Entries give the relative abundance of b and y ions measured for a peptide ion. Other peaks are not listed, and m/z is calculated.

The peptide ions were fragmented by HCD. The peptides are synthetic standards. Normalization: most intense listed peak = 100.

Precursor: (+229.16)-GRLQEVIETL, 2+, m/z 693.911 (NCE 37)
[
m/z 132.102 intensiteit 16 y1
m/z 233.150 intensiteit 32 y2
m/z 362.192 intensiteit 2 y3
m/z 407.243 intensiteit 69 b5²⁺
m/z 443.293 intensiteit 13 b2
m/z 456.777 intensiteit 63 b6²⁺
m/z 513.319 intensiteit 50 b7²⁺
m/z 556.377 intensiteit 3 b3
m/z 577.840 intensiteit 100 b8²⁺
m/z 628.364 intensiteit 23 b9²⁺
m/z 684.435 intensiteit 2 b4
m/z 813.478 intensiteit 13 b5
m/z 912.546 intensiteit 13 b6
m/z 1025.630 intensiteit 7 b7
m/z 1154.673 intensiteit 9 b8
]

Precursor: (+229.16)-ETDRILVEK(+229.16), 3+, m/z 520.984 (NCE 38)
[
m/z 359.213 intensiteit 14 b1
m/z 366.198 intensiteit 43 b4²⁺
m/z 376.276 intensiteit 71 y1
m/z 493.832 intensiteit 57 y6²⁺
m/z 505.318 intensiteit 100 y2
m/z 575.287 intensiteit 57 b3
m/z 593.337 intensiteit 14 b8²⁺
m/z 604.387 intensiteit 57 y3
m/z 717.471 intensiteit 29 y4
m/z 830.555 intensiteit 14 y5
]

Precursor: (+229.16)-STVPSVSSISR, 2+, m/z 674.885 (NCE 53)
[
m/z 175.119 intensiteit 62 y1
m/z 262.151 intensiteit 13 y2
m/z 317.202 intensiteit 75 b1
m/z 375.235 intensiteit 7 y3
m/z 418.250 intensiteit 100 b2
m/z 462.267 intensiteit 5 y4
m/z 517.318 intensiteit 73 b3
m/z 549.299 intensiteit 6 y5
m/z 614.371 intensiteit 3 b4
m/z 701.403 intensiteit 17 b5
m/z 800.472 intensiteit 3 b6
m/z 832.452 intensiteit 7 y8
]

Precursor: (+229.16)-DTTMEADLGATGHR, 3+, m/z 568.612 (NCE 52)
[
m/z 156.593 intensiteit 2 y2²⁺
m/z 175.119 intensiteit 65 y1
m/z 185.103 intensiteit 2 y3²⁺
m/z 235.627 intensiteit 1 y4²⁺
m/z 312.178 intensiteit 7 y2
m/z 345.197 intensiteit 59 b1
m/z 369.199 intensiteit 16 y3
m/z 446.245 intensiteit 55 b2
m/z 470.247 intensiteit 15 y4
m/z 541.284 intensiteit 8 y5
m/z 547.292 intensiteit 100 b3
m/z 598.306 intensiteit 41 y6
m/z 678.333 intensiteit 34 b4
m/z 711.390 intensiteit 10 y7
m/z 807.376 intensiteit 20 b5
m/z 826.417 intensiteit 2 y8
m/z 878.413 intensiteit 3 b6
m/z 993.440 intensiteit 9 b7
]

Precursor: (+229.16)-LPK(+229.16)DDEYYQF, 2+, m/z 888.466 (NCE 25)
[
m/z 294.145 intensiteit 7 y2
m/z 343.254 intensiteit 41 b1
m/z 457.208 intensiteit 4 y3
m/z 514.313 intensiteit 49 b5²⁺
m/z 578.834 intensiteit 16 b6²⁺
m/z 620.271 intensiteit 1 y4
m/z 660.366 intensiteit 22 b7²⁺
m/z 717.343 intensiteit 4 y9²⁺
m/z 741.898 intensiteit 42 b8²⁺
m/z 749.314 intensiteit 2 y5
m/z 797.565 intensiteit 1 b3
m/z 805.927 intensiteit 100 b9²⁺
m/z 864.341 intensiteit 2 y6
m/z 912.592 intensiteit 6 b4
m/z 1027.619 intensiteit 5 b5
m/z 1156.661 intensiteit 2 b6
m/z 1319.725 intensiteit 3 b7
m/z 1433.679 intensiteit 9 y9
m/z 1482.788 intensiteit 2 b8
]

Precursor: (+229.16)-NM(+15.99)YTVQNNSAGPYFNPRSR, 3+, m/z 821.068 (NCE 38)
[
m/z 175.119 intensiteit 57 y1
m/z 258.156 intensiteit 52 y4²⁺
m/z 262.151 intensiteit 33 y2
m/z 315.178 intensiteit 16 y5²⁺
m/z 344.213 intensiteit 73 b1
m/z 491.249 intensiteit 29 b2
m/z 515.305 intensiteit 43 y4
m/z 518.770 intensiteit 46 y8²⁺
m/z 547.281 intensiteit 70 y9²⁺
m/z 582.799 intensiteit 39 y10²⁺
m/z 626.315 intensiteit 33 y11²⁺
m/z 629.348 intensiteit 12 y5
m/z 654.312 intensiteit 32 b3
m/z 683.337 intensiteit 21 y12²⁺
m/z 740.358 intensiteit 29 y13²⁺
m/z 755.360 intensiteit 68 b4
m/z 804.387 intensiteit 18 y14²⁺
m/z 853.922 intensiteit 60 y15²⁺
m/z 854.428 intensiteit 100 b5
m/z 904.445 intensiteit 11 y16²⁺
m/z 939.480 intensiteit 13 y7
m/z 982.487 intensiteit 15 b6
m/z 985.977 intensiteit 32 y17²⁺
m/z 1036.532 intensiteit 22 y8
m/z 1093.554 intensiteit 38 y9
m/z 1096.529 intensiteit 12 b7
m/z 1164.591 intensiteit 21 y10
]

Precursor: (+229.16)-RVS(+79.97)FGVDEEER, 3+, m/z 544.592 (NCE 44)
[
m/z 175.119 intensiteit 100 y1
m/z 193.639 intensiteit 69 b1²⁺
m/z 243.174 intensiteit 6 b2²⁺
m/z 304.162 intensiteit 68 y2
m/z 386.271 intensiteit 13 b1
m/z 428.718 intensiteit 2 b5²⁺
m/z 433.204 intensiteit 19 y3
m/z 485.340 intensiteit 9 b2
m/z 535.765 intensiteit 3 b7²⁺
m/z 562.247 intensiteit 45 y4
m/z 677.274 intensiteit 39 y5
m/z 776.342 intensiteit 6 y6
m/z 833.364 intensiteit 15 y7
m/z 980.432 intensiteit 5 y8
]

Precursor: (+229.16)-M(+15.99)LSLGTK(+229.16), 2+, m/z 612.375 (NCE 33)
[
m/z 376.276 intensiteit 55 y1
m/z 377.206 intensiteit 70 b1
m/z 477.323 intensiteit 21 y2
m/z 490.290 intensiteit 32 b2
m/z 534.345 intensiteit 100 y3
m/z 577.322 intensiteit 33 b3
m/z 647.429 intensiteit 54 y4
m/z 690.406 intensiteit 21 b4
m/z 734.461 intensiteit 73 y5
m/z 747.427 intensiteit 6 b5
m/z 847.545 intensiteit 69 y6
]

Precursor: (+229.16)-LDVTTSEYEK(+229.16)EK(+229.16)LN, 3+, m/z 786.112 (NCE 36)
[
m/z 343.254 intensiteit 35 b1
m/z 458.281 intensiteit 100 b2
m/z 545.355 intensiteit 24 y5²⁺
m/z 557.350 intensiteit 24 b3
m/z 603.403 intensiteit 18 y3
m/z 658.397 intensiteit 18 b4
m/z 691.408 intensiteit 18 y7²⁺
m/z 732.445 intensiteit 18 y4
m/z 759.445 intensiteit 12 b5
m/z 799.445 intensiteit 12 y9²⁺
m/z 812.945 intensiteit 12 b10²⁺
m/z 849.969 intensiteit 12 y10²⁺
m/z 877.467 intensiteit 18 b11²⁺
m/z 900.493 intensiteit 12 y11²⁺
m/z 950.027 intensiteit 18 y12²⁺
m/z 975.520 intensiteit 18 b7
m/z 1007.541 intensiteit 18 y13²⁺
]

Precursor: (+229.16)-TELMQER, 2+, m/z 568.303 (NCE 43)
[
m/z 175.119 intensiteit 64 y1
m/z 304.162 intensiteit 7 y2
m/z 331.218 intensiteit 19 b1
m/z 460.260 intensiteit 100 b2
m/z 563.261 intensiteit 7 y4
m/z 573.345 intensiteit 63 b3
m/z 676.345 intensiteit 16 y5
m/z 704.385 intensiteit 18 b4
m/z 805.387 intensiteit 5 y6
m/z 832.444 intensiteit 4 b5
]

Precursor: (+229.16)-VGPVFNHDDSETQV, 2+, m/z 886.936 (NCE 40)
[
m/z 118.086 intensiteit 3 y1
m/z 246.145 intensiteit 3 y2
m/z 329.239 intensiteit 55 b1
m/z 347.193 intensiteit 2 y3
m/z 386.260 intensiteit 45 b2
m/z 483.313 intensiteit 13 b3
m/z 490.779 intensiteit 20 b7²⁺
m/z 548.293 intensiteit 49 b8²⁺
m/z 582.381 intensiteit 87 b4
m/z 605.806 intensiteit 57 b9²⁺
m/z 649.322 intensiteit 14 b10²⁺
m/z 713.844 intensiteit 8 b11²⁺
m/z 729.450 intensiteit 55 b5
m/z 843.493 intensiteit 100 b6
m/z 980.552 intensiteit 5 b7
m/z 1095.578 intensiteit 3 b8
m/z 1210.605 intensiteit 5 b9
]

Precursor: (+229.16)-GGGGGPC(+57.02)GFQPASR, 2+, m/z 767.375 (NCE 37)
[
m/z 175.119 intensiteit 77 y1
m/z 262.151 intensiteit 16 y2
m/z 287.192 intensiteit 33 b1
m/z 333.188 intensiteit 5 y3
m/z 344.213 intensiteit 22 b2
m/z 401.235 intensiteit 22 b3
m/z 430.241 intensiteit 100 y4
m/z 458.256 intensiteit 35 b4
m/z 510.240 intensiteit 3 y9²⁺
m/z 515.278 intensiteit 79 b5
m/z 558.299 intensiteit 19 y5
m/z 612.330 intensiteit 5 b6
m/z 705.368 intensiteit 10 y6
m/z 762.389 intensiteit 26 y7
m/z 772.361 intensiteit 43 b7
m/z 829.382 intensiteit 87 b8
m/z 922.420 intensiteit 7 y8
m/z 976.451 intensiteit 71 b9
m/z 1019.473 intensiteit 23 y9
m/z 1076.494 intensiteit 46 y10
m/z 1104.509 intensiteit 91 b10
m/z 1133.516 intensiteit 13 y11
m/z 1190.537 intensiteit 15 y12
m/z 1201.562 intensiteit 2 b11
m/z 1247.559 intensiteit 24 y13
m/z 1272.599 intensiteit 7 b12
]

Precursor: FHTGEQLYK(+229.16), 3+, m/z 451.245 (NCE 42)
[
m/z 270.173 intensiteit 1 y2²⁺
m/z 285.135 intensiteit 75 b2
m/z 286.627 intensiteit 3 b5²⁺
m/z 376.276 intensiteit 100 y1
m/z 386.182 intensiteit 15 b3
m/z 443.204 intensiteit 6 b4
m/z 539.339 intensiteit 67 y2
m/z 572.246 intensiteit 12 b5
m/z 652.423 intensiteit 6 y3
m/z 700.305 intensiteit 5 b6
]